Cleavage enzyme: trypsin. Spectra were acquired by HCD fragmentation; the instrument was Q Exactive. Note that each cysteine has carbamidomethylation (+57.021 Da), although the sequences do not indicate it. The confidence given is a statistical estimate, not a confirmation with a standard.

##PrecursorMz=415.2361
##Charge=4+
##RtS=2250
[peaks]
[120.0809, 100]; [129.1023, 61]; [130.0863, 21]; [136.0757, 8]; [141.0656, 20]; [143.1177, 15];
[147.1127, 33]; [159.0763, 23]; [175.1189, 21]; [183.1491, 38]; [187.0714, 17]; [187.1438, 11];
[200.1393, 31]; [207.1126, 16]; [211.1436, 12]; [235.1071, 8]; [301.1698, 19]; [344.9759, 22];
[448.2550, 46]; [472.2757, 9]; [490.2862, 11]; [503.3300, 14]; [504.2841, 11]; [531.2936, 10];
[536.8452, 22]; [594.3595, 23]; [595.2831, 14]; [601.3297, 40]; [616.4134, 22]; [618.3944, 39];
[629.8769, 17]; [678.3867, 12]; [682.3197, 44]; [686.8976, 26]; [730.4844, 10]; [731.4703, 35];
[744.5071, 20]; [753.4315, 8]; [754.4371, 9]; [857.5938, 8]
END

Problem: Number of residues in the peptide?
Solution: Number of residues: 15.

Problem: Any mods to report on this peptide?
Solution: No modification to report.

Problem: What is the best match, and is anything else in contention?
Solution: VGENADSQIKLSIKR, high, 99%

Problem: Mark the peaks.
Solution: 129.1023: a2 | 175.1189: y1 | 200.1393: y3-NH3^2+ | 503.3300: y4 | 536.8452: y9^2+ | 594.3595: y10^2+ | 616.4134: y5 | 629.8769: y11^2+ | 678.3867: y12-NH3^2+ | 686.8976: y12^2+ | 744.5071: y6 | 857.5938: y7

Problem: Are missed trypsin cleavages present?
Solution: 2 left uncut: after K10 and K14.

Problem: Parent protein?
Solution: Histone H1.0 (H1-0, P07305), residues 60 to 74.

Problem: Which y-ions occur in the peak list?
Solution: y1, y4, y5, y6, y7, y9, y10, y11 and y12.